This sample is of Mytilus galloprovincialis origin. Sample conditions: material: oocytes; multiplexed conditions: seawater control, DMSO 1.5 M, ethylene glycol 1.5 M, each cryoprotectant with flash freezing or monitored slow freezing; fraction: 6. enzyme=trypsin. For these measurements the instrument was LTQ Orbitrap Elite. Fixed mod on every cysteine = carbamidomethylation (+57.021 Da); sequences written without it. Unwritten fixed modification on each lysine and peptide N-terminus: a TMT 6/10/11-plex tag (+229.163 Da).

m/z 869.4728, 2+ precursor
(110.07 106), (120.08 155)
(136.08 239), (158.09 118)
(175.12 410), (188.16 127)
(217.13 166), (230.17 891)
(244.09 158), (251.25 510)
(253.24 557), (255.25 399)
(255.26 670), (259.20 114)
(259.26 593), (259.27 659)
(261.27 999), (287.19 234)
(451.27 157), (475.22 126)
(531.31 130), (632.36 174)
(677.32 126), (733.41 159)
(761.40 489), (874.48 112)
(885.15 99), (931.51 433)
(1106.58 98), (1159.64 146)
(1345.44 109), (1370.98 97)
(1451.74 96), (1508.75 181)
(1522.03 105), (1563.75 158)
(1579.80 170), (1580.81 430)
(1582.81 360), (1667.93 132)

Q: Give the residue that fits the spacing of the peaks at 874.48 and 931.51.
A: The residue mass of glycine (G) is 57.02, which matches the gap of 57.03.

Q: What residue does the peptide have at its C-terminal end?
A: The residue is arginine (R).

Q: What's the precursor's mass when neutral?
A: By the relation M = (m/z − 1.00728) × 2, M is 1736.931 Da.

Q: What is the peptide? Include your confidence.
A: GPFTEIGINEYLR - almost certain

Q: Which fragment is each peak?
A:
| m/z | ion |
|---|---|
| 175.12 | y(1) |
| 451.27 | y(3) |
| 1106.58 | y(9) |
| 1451.74 | y(12) |
| 287.19 | b(1) |
| 531.31 | b(3) |
| 632.36 | b(4) |
| 761.40 | b(5) |
| 874.48 | b(6) |
| 931.51 | b(7) |
| 158.09 | y(1)-NH3 |
| 677.32 | y(5)-NH3 |
| 259.20 | a(1) |
| 733.41 | a(5) |
| 475.22 | int(PFTE) |
| 120.08 | imm F |
| 136.08 | imm Y |
| 230.17 | intact tag |

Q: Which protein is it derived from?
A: protein disulfide-isomerase (MGAL_10B043772, A0A8B6FXU3), residues 344 to 356.

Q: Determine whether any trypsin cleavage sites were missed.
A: There are none.